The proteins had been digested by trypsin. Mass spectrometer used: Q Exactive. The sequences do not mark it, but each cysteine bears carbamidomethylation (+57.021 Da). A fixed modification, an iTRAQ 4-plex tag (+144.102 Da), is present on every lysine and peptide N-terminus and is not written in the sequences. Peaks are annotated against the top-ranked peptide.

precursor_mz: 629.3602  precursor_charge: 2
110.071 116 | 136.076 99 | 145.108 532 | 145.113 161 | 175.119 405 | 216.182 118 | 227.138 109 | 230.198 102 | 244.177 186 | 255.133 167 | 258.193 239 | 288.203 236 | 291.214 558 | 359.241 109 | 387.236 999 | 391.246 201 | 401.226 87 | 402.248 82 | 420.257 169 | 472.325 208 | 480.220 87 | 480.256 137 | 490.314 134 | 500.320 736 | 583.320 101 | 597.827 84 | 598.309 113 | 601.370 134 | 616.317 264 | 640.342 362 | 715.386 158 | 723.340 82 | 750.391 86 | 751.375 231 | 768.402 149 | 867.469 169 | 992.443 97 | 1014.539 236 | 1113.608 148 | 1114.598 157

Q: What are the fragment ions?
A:
imm(Y)	136.08
tag ion	145.11
a1	216.18
b1	244.18
y1	291.21
b2	391.25
y2-H2O	402.25
y2	420.26
b3	490.31
y3	583.32
y4	640.34
y5-H2O	750.39
y5-NH3	751.38
y5	768.40
y6	867.47
y7	1014.54

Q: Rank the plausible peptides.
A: VFVQGYEK (0.99)

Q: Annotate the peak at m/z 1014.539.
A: The annotation at m/z 1014.539 is y7, which stands for the last 7 residues (FVQGYEK), charge 1+.

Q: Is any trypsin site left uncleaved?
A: None present.

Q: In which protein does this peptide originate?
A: Tyrosine--tRNA ligase, cytoplasmic (Yars1, Q91WQ3), residues 467 to 474.

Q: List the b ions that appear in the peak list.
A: b1, b2 and b3.